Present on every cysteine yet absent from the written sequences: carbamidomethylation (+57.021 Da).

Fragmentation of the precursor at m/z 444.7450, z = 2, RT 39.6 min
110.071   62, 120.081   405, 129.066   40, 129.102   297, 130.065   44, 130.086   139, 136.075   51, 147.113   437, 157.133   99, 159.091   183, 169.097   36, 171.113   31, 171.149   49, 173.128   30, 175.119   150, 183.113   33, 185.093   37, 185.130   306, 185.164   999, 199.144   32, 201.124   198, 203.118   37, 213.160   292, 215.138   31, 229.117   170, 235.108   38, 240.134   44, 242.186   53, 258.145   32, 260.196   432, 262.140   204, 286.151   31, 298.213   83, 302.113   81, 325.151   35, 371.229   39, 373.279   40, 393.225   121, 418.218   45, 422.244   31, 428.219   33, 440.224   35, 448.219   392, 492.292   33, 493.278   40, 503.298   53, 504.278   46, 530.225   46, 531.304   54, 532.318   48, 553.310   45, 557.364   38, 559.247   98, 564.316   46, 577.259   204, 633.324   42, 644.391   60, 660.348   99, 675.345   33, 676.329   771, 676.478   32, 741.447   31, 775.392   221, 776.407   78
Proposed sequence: LVVEWDK
Confidence in the match: 99%
Modified residues: none; Molecular formula: C42H65N9O12; Calculated monoisotopic mass: 887.4753 Da; Explained intensity: 60%; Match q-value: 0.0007; Precursor neutral mass: 887.475 Da
Assigned peaks: 129.102 y1-H2O, 130.086 y1-NH3, 147.113 y1, 159.091 W immonium, 171.149 internal VV-CO, 185.164 a2, 199.144 internal VV, 201.124 internal VE-CO, 213.160 b2, 229.117 internal VE, 262.140 y2, 302.113 internal WD, 448.219 y3, 530.225 internal VEWD, 559.247 y4-H2O, 577.259 y4, 676.329 y5, 775.392 y6

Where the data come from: Species listed for the study: Homo sapiens and Mus musculus. Conditions of this sample: strain: C57BL/6; material: cerebellum; genotype: wild type; extract: whole tissue lysate (8 M urea); method: Orbitrap Exploris 480. Digestion: trypsin. Fragmentation by HCD.